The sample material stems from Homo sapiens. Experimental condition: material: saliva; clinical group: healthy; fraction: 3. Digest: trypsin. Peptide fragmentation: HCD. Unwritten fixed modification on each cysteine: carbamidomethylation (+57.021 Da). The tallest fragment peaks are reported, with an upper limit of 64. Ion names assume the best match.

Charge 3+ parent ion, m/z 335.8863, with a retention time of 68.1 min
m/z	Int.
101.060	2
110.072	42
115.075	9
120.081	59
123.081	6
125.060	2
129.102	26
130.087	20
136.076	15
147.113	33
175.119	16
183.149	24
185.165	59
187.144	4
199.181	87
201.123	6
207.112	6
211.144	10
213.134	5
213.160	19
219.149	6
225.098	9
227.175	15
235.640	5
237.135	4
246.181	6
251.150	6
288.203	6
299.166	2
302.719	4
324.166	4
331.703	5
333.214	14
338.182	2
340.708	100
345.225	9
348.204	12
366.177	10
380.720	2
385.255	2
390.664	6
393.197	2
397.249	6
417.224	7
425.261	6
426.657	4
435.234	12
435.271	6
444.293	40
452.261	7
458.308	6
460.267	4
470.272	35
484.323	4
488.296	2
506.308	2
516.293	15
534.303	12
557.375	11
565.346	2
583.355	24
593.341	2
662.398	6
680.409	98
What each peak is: 147.113 (y(1)) | 246.181 (y(2)) | 333.214 (y(3)) | 470.272 (y(4)) | 235.640 (y(4)^2+) | 583.355 (y(5)) | 680.409 (y(6)) | 340.708 (y(6)^2+) | 397.249 (y(7)^2+) | 213.160 (b(2)) | 129.102 (y(1)-H2O) | 130.087 (y(1)-NH3) | 452.261 (y(4)-H2O) | 565.346 (y(5)-H2O) | 662.398 (y(6)-H2O) | 331.703 (y(6)-H2O^2+) | 185.165 (a(2)) | 183.149 (internal IP-CO) | 199.181 (internal LI-CO) | 211.144 (internal IP) | 225.098 (internal HS) | 227.175 (internal LI) | 251.150 (internal LH) | 324.166 (internal HSV) | 338.182 (internal LHS) | 348.204 (internal PLH) | 435.234 (internal PLHS) | 534.303 (internal PLHSV) | 110.072 (immonium H)
Leading candidate: VLIPLHSVK
Confidence: 0.99
PTMs: none
Backbone bonds with an ion: 7 of 8
Source protein: Serine/threonine-protein phosphatase 2A 56 kDa regulatory subunit beta isoform (PPP2R5B, Q15173)
Residues: 281-289
Order taken from the database: V1-L2